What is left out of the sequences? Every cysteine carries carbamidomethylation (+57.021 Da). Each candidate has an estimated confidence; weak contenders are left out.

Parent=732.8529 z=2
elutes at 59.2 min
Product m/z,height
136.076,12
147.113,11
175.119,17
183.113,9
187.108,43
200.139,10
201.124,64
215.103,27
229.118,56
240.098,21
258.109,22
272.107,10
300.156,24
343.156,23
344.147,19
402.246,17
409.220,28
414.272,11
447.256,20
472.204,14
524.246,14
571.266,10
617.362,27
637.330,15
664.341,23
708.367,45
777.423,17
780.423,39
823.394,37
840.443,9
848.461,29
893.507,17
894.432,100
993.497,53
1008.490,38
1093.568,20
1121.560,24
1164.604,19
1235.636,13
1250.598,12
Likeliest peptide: DVEQVADALDSFR
ID confidence: very strong, 99%
Molecular formula: C62H97N17O24; Calculated mass: 1463.6892 Da; Intensity explained: 63%; Order taken from the database: D1-V2, S11-F12
What each peak is:
175.119 → y(1)
409.220 → y(3)
524.246 → y(4)
637.330 → y(5)
708.367 → y(6)
823.394 → y(7)
894.432 → y(8)
993.497 → y(9)
1121.560 → y(10)
1250.598 → y(11)
215.103 → b(2)
344.147 → b(3)
472.204 → b(4)
571.266 → b(5)
187.108 → a(2)
201.124 → int. VE-CO
229.118 → int. VE
240.098 → int. EQ-H2O
258.109 → int. EQ
300.156 → int. DAL

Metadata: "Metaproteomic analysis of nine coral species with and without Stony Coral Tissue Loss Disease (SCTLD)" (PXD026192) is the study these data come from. Recorded for this sample: organism: Meandrina meandrites; material: coral nubbin (tissue with skeleton). Proteolysis: trypsin. The mass spectrometer was Orbitrap Fusion Lumos.